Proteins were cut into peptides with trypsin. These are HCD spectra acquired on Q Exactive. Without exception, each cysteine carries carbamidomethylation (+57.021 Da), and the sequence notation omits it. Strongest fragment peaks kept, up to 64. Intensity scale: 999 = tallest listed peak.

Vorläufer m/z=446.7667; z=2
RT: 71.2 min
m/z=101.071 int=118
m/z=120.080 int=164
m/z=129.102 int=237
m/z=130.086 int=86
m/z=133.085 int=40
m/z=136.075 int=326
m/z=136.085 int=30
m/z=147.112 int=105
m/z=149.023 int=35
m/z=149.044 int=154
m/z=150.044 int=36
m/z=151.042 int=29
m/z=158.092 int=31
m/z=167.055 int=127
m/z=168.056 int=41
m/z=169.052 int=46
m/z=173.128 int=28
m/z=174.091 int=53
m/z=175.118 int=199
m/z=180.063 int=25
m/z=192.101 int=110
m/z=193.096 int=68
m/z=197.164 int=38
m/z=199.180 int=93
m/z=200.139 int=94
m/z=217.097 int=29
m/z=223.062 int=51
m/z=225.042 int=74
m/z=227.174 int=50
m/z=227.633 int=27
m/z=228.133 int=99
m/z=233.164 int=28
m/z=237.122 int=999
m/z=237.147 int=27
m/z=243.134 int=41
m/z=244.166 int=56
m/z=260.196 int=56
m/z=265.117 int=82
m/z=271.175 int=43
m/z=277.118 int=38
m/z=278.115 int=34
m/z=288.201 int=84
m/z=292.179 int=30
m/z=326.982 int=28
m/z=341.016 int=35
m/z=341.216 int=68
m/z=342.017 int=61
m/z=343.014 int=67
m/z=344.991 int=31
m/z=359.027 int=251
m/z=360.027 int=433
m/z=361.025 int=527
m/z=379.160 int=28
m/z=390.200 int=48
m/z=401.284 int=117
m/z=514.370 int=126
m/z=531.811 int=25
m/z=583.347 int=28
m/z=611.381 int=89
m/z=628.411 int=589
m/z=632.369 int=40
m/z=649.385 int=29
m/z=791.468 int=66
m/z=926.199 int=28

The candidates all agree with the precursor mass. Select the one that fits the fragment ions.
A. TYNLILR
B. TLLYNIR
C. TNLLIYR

A fits best. The b and y ion matches total 8 for A, 3 for B and 2 for C.

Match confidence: 99%
Annotation: y1 +R = 175.12, y2 +L = 288.20, y3 +I = 401.28, y4 +L = 514.37, y5 +N = 628.41, y6 +Y = 791.47, b2 +TY = 265.12, b3 +N = 379.16, y1-NH3 = 158.09, y2-NH3 = 271.18, y5-NH3 = 611.38, a2 = 237.12, LI-CO internal = 199.18, NL-CO internal = 200.14, LI internal = 227.17, NL internal = 228.13, YN internal = 278.12, NLI internal = 341.22, immonium Y = 136.08